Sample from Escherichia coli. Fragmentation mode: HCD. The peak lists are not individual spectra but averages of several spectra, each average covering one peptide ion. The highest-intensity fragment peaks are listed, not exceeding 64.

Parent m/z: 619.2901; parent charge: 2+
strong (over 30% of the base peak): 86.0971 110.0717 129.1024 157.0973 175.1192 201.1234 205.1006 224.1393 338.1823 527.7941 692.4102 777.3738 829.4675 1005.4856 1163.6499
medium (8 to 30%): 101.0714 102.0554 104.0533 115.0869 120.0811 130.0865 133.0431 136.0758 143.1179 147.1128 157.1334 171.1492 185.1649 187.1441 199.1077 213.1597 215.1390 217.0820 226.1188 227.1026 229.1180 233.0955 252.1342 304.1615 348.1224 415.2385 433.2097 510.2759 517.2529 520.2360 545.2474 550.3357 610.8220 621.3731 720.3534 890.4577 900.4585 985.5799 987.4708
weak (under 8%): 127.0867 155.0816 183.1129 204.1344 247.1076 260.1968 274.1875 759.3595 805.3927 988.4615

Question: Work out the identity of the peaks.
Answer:
imm L/I 86.0971
imm E 102.0554
imm M 104.0533
y1 175.1192
a2 205.1006
b2 233.0955
y2 304.1615
b3 348.1224
y4 520.2360
y6 720.3534
y7-H2O 759.3595
y7 777.3738
y8 890.4577
y9-H2O 987.4708
y9-NH3 988.4615
y9 1005.4856

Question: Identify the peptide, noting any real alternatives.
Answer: TMN[Deamidated]LGTVSEER
Conf.: very strong

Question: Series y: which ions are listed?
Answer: y1, y2, y4, y6, y7, y8 and y9.